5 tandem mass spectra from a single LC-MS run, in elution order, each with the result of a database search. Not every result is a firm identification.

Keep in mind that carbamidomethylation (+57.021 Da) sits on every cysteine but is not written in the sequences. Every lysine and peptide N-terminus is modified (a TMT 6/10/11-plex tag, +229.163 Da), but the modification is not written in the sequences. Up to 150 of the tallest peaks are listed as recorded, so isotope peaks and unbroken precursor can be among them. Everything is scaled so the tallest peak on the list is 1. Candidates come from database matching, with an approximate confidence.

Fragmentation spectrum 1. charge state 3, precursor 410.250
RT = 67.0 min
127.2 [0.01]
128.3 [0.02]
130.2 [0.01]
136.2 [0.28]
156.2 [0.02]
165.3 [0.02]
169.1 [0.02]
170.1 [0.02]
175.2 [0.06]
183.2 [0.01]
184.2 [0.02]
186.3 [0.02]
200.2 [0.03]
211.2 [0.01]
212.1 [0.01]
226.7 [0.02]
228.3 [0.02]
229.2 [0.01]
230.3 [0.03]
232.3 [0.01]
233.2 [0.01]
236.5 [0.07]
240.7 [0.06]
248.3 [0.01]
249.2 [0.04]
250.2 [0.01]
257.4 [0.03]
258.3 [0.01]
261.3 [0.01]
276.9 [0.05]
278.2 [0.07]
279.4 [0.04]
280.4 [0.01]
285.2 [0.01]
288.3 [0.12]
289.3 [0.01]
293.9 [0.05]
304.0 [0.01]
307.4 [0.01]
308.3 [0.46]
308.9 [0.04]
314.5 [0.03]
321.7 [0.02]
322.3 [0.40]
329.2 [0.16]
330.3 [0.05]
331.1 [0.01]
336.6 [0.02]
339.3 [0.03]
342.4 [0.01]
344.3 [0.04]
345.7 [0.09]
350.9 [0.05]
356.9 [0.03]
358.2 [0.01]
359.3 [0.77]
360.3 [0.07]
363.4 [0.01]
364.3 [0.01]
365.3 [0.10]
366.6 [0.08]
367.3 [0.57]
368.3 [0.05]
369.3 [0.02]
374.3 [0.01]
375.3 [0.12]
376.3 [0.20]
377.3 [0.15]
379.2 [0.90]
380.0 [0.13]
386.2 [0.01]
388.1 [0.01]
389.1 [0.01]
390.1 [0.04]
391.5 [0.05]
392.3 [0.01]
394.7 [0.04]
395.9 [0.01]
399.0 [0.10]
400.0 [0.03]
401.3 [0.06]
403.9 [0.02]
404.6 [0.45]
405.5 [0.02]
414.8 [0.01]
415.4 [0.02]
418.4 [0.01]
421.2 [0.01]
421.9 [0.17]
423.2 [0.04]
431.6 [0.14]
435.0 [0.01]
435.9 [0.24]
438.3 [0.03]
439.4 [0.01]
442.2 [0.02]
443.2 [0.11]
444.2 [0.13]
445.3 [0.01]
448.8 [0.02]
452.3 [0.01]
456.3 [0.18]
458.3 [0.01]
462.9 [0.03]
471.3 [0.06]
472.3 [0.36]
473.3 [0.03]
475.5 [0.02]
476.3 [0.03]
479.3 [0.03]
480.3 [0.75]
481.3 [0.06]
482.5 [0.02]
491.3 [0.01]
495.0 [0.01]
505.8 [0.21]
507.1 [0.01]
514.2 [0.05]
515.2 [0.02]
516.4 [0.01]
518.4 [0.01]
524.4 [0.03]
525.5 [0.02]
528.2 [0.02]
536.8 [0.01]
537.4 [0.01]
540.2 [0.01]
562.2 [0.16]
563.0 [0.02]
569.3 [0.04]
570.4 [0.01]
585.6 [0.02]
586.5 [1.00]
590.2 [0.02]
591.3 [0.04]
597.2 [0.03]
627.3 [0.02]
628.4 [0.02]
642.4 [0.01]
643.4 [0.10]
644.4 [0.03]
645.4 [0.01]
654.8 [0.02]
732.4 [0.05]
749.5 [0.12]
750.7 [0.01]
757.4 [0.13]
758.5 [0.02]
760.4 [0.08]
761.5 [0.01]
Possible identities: unassigned

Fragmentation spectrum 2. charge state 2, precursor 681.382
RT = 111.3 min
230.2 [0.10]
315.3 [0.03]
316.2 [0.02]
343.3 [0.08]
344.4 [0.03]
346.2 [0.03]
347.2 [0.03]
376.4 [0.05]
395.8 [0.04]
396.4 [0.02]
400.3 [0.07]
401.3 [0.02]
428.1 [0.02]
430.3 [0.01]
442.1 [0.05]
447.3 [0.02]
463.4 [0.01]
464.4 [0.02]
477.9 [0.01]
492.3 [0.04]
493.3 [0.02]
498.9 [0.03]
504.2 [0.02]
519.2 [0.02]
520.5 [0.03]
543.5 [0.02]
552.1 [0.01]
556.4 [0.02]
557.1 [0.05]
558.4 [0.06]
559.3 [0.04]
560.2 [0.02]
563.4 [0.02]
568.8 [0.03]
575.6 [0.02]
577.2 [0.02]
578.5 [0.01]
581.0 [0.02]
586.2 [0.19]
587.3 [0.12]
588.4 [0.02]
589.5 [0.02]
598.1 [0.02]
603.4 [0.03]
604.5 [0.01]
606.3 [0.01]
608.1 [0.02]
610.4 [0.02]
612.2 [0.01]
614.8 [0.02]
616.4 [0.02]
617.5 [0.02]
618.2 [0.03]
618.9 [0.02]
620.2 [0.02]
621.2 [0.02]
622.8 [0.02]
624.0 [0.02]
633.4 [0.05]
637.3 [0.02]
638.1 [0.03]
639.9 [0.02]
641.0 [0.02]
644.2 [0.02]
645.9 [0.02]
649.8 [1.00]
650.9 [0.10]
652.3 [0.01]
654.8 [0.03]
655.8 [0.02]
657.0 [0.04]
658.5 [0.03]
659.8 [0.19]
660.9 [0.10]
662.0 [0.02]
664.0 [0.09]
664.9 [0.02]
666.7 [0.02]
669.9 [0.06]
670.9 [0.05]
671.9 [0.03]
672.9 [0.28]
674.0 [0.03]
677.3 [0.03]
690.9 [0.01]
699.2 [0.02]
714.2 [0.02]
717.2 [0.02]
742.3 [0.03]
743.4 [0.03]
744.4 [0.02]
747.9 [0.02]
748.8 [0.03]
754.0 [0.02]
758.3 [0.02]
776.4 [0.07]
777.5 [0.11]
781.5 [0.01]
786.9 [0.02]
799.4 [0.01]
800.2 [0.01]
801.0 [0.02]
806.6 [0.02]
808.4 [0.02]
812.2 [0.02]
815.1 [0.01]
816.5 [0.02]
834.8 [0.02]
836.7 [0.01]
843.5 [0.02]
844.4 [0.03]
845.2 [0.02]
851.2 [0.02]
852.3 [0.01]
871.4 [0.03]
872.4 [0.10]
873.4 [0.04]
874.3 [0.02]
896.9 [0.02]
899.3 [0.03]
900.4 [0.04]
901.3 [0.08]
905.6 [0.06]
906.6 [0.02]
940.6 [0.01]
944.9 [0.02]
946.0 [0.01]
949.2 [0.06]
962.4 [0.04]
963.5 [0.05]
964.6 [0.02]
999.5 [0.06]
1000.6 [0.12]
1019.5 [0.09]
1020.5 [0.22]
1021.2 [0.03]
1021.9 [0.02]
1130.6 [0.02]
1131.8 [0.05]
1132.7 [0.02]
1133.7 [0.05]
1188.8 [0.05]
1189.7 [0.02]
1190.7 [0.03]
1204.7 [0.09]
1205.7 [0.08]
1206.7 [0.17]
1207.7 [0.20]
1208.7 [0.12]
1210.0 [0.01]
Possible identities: {"LGWVGTGVMGR": "95%"}
Monoisotopic mass: 1360.7488 Da
Cleavages seen: 8 of 10
Peak annotations:
m/z 586.2: b3
m/z 872.4: a7
m/z 1019.5: y10
m/z 343.3: b1
m/z 776.4: y8
m/z 400.3: b2
m/z 558.4: a3
m/z 999.5: b8
m/z 900.4: b7
m/z 962.4: y9
m/z 677.3: y7
m/z 346.2: y3-NH3
m/z 742.3: b5
m/z 315.3: a1
m/z 401.3: b2 M+1
m/z 620.2: y6
m/z 843.5: b6

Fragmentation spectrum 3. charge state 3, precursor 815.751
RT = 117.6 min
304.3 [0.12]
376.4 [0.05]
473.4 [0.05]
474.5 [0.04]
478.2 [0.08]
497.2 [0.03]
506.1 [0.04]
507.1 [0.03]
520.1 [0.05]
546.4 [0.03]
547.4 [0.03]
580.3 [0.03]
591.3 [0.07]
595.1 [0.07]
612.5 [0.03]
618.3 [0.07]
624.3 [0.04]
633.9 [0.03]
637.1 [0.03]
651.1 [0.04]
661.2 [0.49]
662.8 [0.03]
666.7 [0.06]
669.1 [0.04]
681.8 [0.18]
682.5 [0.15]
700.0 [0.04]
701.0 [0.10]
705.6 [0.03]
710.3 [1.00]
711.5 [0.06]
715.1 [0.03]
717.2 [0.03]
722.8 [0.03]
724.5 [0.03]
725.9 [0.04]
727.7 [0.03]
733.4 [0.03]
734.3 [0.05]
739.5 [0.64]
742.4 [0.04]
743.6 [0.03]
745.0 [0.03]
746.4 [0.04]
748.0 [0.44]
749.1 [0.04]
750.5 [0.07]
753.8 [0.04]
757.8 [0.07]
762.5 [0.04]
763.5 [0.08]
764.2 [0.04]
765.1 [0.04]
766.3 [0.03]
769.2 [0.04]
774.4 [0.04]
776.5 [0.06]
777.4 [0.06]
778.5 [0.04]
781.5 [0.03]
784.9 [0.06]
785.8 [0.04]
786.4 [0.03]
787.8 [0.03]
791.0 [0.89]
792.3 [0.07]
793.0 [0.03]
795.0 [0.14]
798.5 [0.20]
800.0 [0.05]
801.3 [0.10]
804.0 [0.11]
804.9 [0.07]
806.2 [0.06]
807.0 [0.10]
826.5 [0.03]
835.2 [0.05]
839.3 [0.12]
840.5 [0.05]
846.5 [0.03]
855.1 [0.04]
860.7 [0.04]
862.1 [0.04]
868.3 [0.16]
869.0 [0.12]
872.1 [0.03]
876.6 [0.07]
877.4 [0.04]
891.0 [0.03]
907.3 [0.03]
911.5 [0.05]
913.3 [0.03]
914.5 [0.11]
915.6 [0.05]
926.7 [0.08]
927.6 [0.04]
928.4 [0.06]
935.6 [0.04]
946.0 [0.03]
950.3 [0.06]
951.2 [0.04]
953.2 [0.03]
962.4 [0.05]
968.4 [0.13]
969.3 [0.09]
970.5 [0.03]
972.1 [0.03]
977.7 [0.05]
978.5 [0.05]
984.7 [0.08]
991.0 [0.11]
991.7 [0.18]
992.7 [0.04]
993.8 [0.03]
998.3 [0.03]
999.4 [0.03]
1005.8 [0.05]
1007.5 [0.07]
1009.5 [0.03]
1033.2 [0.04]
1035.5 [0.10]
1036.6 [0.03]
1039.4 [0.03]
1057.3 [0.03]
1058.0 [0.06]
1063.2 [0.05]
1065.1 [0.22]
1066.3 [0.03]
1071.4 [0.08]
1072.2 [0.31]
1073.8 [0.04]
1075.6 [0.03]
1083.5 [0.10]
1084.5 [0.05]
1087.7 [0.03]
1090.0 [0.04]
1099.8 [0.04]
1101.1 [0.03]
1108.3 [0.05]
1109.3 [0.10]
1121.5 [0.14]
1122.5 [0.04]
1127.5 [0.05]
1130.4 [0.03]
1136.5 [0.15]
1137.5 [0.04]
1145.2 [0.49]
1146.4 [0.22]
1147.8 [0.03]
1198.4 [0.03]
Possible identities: {"FTIWLKDDEEYNEER": "95%"}
Monoisotopic mass: 2444.2266 Da
Cleavages seen: 9 of 14
Peak annotations:
m/z 710.3: y5
m/z 739.5: b8++
m/z 681.8: b7++
m/z 868.3: b10++
m/z 1136.5: b14++
m/z 795.0: b9-H2O++
m/z 968.4: y7
m/z 839.3: y6
m/z 304.3: y2
m/z 804.0: b9++
m/z 1083.5: y8
m/z 969.3: y7 M+1
m/z 478.2: b2
m/z 777.4: b4
m/z 1084.5: y8 M+1
m/z 1198.4: y9

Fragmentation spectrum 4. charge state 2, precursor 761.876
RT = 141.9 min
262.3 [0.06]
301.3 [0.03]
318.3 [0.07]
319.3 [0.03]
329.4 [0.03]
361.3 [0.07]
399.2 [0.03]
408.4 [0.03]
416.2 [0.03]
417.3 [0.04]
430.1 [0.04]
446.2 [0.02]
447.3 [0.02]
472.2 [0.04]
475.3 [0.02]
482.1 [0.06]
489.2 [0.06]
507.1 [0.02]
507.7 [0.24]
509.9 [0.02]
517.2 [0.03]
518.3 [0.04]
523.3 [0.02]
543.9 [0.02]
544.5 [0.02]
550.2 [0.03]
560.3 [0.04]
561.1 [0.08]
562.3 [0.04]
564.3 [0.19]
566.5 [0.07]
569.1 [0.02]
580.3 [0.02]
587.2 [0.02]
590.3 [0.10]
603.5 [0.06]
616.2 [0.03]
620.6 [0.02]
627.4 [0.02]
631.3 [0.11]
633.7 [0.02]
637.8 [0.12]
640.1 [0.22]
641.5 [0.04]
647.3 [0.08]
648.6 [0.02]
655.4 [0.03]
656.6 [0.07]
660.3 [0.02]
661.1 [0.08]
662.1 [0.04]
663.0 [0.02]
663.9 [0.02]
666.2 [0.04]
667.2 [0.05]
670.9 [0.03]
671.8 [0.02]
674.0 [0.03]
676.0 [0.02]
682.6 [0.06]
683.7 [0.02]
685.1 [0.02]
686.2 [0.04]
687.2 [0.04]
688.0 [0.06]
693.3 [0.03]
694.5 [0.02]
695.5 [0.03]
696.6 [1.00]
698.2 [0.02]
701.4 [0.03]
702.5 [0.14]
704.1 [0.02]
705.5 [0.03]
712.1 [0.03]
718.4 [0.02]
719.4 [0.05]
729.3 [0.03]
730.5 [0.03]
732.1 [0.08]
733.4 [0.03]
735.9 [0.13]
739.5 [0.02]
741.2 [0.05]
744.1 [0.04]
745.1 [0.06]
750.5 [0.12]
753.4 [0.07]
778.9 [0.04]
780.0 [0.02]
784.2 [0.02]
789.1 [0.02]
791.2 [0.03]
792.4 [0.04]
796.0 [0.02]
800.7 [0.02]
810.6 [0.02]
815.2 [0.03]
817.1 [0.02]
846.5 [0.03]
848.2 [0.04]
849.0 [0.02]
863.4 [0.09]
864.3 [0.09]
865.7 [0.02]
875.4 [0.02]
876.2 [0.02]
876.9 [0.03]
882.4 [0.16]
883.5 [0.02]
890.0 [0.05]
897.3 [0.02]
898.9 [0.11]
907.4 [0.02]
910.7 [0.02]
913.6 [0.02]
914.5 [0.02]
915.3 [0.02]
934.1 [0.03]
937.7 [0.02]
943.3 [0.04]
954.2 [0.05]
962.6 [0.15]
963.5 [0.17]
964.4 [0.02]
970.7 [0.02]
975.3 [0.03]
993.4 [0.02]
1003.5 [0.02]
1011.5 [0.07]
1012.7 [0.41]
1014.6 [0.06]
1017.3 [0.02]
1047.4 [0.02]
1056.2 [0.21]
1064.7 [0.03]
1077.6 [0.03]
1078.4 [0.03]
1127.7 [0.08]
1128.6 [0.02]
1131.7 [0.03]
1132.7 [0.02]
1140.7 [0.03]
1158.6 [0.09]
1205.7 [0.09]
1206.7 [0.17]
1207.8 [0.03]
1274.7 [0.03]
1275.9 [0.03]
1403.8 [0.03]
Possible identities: unassigned

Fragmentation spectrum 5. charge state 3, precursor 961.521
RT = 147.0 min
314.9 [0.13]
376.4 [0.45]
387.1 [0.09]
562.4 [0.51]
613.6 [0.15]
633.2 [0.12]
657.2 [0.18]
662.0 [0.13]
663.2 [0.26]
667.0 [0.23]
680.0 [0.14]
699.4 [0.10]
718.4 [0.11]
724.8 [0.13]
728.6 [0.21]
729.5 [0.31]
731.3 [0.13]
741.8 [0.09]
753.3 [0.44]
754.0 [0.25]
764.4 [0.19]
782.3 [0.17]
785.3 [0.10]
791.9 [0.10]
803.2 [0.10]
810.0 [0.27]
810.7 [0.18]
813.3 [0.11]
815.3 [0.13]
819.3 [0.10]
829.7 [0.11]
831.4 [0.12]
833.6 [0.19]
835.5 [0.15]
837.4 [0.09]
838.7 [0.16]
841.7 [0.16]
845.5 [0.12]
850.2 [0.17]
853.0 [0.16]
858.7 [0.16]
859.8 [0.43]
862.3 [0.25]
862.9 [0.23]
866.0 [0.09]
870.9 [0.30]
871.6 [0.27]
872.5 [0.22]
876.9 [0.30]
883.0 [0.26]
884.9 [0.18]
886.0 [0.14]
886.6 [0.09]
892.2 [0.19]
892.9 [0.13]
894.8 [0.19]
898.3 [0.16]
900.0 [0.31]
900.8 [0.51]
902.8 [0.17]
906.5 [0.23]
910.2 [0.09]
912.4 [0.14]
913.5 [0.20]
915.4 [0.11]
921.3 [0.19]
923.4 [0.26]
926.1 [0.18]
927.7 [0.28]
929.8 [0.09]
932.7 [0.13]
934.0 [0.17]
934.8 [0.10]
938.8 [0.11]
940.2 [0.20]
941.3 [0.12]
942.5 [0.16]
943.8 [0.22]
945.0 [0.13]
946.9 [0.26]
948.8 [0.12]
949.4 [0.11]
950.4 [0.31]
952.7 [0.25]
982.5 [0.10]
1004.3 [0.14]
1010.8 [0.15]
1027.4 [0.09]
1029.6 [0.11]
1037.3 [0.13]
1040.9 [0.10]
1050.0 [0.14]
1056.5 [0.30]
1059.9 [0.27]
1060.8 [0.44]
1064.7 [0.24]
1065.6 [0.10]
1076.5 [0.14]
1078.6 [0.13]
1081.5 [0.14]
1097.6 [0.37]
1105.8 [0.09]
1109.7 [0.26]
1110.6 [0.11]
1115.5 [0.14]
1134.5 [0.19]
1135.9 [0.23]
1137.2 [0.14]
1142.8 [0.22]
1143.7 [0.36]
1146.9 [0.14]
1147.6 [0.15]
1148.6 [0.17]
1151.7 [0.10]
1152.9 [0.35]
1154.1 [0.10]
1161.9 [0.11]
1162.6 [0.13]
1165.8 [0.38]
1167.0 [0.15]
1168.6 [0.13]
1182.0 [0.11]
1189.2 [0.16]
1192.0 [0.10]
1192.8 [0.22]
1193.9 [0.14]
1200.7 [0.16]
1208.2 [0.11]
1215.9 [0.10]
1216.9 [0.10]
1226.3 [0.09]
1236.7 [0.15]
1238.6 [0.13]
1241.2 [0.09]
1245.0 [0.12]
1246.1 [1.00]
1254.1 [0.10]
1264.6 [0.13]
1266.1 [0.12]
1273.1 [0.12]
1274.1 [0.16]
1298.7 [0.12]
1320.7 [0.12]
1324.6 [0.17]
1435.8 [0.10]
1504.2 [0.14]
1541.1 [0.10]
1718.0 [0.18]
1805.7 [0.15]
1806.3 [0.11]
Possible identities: {"LADTVYATGAQQGLVSQWTTWK": "99%"}
Monoisotopic mass: 2881.5380 Da
Cleavages seen: 12 of 21
Peak annotations:
m/z 562.4: y2
m/z 376.4: y1
m/z 753.3: b13++
m/z 859.8: b15++
m/z 1165.8: y7
m/z 729.5: b5
m/z 950.4: y5
m/z 810.0: b14++
m/z 663.2: y3
m/z 1064.7: b8
m/z 764.4: y4
m/z 1718.0: b15
m/z 782.3: y11++
m/z 1167.0: y7 M+1
m/z 1264.6: y8
m/z 1078.6: y6
m/z 1320.7: b11
m/z 1065.6: b8 M+1
m/z 910.2: y14++

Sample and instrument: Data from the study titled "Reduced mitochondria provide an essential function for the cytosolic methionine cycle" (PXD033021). The material is from Paratrimastix pyriformis. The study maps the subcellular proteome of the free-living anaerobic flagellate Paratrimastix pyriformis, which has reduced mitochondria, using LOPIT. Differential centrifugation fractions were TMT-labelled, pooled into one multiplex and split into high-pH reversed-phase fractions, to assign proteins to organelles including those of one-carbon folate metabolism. Sample details: material: cells; tmt channels: differential centrifugation subcellular fractions (LOPIT). Proteolytic enzyme: trypsin. Precursors were fragmented using CID; instrument: Orbitrap Fusion. Expect fragment mass errors of up to 0.5 m/z.